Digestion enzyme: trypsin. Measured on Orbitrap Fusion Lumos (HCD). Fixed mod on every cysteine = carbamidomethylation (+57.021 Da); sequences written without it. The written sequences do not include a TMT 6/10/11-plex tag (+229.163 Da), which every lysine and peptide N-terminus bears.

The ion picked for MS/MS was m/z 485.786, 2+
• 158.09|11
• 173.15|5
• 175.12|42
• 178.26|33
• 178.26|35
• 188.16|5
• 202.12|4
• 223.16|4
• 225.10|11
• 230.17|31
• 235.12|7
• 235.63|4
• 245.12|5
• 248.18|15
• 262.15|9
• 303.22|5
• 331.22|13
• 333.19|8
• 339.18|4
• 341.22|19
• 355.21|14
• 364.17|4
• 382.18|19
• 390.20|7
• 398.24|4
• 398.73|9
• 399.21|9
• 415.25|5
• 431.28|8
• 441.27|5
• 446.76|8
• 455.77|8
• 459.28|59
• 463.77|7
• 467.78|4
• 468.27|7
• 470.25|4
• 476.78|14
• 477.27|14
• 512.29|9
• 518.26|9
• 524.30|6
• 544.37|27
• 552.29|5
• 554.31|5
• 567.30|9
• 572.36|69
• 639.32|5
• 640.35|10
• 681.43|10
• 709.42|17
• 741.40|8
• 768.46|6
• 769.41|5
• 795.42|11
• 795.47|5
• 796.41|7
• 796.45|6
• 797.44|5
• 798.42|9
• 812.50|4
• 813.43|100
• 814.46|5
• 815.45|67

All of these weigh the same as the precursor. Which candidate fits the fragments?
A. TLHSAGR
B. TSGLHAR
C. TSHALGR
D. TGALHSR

TGALHSR, labeled D.

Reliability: very strong
Peaks accounted for: 158.09 -> y1-NH3, 175.12 -> y1, 230.17 -> whole tag, 245.12 -> y2-NH3, 262.15 -> y2, 303.22 -> a1, 331.22 -> b1, 355.21 -> b5²⁺, 382.18 -> y3-NH3, 398.73 -> b6²⁺, 399.21 -> y3, 431.28 -> a3, 441.27 -> b3-H2O, 459.28 -> b3, 476.78 -> precursor-H2O²⁺, 477.27 -> precursor-NH3²⁺, 512.29 -> y4, 544.37 -> a4, 572.36 -> b4, 640.35 -> y6, 681.43 -> a5, 709.42 -> b5, 768.46 -> a6, 796.45 -> b6